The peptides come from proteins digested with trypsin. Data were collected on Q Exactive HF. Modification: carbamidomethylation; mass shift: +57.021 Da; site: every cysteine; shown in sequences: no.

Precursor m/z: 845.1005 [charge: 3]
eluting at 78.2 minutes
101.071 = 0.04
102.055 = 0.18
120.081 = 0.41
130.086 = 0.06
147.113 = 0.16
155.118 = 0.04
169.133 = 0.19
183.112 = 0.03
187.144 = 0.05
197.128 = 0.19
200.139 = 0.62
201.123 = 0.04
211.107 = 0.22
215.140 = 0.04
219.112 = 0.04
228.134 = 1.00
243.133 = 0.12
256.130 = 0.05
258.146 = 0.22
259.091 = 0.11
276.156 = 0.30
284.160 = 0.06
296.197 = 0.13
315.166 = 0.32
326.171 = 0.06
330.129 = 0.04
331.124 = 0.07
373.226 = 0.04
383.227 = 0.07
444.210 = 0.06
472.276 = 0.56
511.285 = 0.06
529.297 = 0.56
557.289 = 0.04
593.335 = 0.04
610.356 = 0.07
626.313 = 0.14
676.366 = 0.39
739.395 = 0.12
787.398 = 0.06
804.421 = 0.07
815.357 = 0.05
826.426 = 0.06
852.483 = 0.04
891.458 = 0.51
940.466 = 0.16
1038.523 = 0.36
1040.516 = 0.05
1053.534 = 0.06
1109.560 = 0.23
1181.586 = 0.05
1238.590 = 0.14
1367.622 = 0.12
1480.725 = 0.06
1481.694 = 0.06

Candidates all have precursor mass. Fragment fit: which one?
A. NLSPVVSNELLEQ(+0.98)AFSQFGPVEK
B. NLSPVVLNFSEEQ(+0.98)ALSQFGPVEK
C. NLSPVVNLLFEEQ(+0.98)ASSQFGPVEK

A, NLSPVVSNELLEQ(+0.98)AFSQFGPVEK.

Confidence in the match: 0.98
Fragment ions:
101.071 Q immonium
102.055 E immonium
120.081 F immonium
130.086 y(1)-NH3
147.113 y(1)
169.133 internal PV-CO
183.112 internal LS-H2O
197.128 internal PV
200.139 a(2)
201.123 internal LS
211.107 b(2)-NH3
215.140 internal EL-CO
219.112 internal AF
228.134 b(2)
243.133 internal EL
258.146 y(2)-H2O
259.091 internal EQ(+0.98)
276.156 y(2)
284.160 internal SPV
296.197 internal PVV
315.166 b(3)
326.171 internal PVE
330.129 internal EQ(+0.98)A
331.124 internal SNE
383.227 internal SPVV
444.210 internal SNEL
472.276 y(4)
511.285 b(5)
529.297 y(5)
593.335 b(6)-NH3
610.356 b(6)
626.313 internal PVVSNE
676.366 y(6)
787.398 y(7)-NH3
804.421 y(7)
891.458 y(8)
940.466 b(9)
1038.523 y(9)
1109.560 y(10)
1238.590 y(11)
1480.725 y(13)